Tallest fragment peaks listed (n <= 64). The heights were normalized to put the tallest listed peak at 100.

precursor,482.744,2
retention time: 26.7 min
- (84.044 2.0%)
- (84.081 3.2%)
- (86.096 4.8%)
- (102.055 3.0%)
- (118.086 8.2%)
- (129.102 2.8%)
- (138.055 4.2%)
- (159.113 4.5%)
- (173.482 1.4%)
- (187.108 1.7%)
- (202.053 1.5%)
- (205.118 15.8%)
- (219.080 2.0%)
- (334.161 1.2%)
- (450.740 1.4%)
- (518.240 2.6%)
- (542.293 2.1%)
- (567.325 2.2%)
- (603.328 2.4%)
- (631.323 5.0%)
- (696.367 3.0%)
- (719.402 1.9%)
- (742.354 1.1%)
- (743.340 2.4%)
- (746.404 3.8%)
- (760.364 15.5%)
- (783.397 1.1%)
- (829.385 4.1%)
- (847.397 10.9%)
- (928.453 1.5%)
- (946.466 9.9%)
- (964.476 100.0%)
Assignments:
* 118.086 = y1
* 205.118 = y2
* 334.161 = y3
* 746.404 = y7
* 219.080 = b2
* 518.240 = b5
* 631.323 = b6
* 760.364 = b7
* 847.397 = b8
* 187.108 = y2-H2O
* 567.325 = b6-CH4SO
* 696.367 = b7-CH4SO
* 742.354 = b7-H2O
* 743.340 = b7-NH3
* 783.397 = b8-CH4SO
* 829.385 = b8-H2O
* 603.328 = a6
* 450.740 = prec-CH4SO++
* 964.476 = prec
* 84.044 = E-H2O immonium
* 84.081 = K-NH3 immonium
* 86.096 = L/I immonium
* 102.055 = E immonium
Peptide matches:
1. AM[Oxidation]KGNLESV - very high, 99%
PTMs: oxidation on M2
Chemical formula: C39H69N11O15S
Calculated monoisotopic mass: 963.4695 Da
Share of listed intensity explained: 87%
Protein: Ankyrin repeat and SOCS box protein 8 (ASB8, Q9H765)
Organism: Homo sapiens
Measured neutral mass: 963.473 Da

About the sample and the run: Taxon: Homo sapiens. Experimental condition: run type: fraction series; strain: SK-N-MC expressing HLA-A*02:01; material: cells; health: Ewing sarcoma; treatment: untreated; extract: HLA class I peptides (bb7.2 immunoprecipitation); fraction: 3. Take into account that no protease digestion was applied to these peptides. Spectra from Orbitrap Fusion.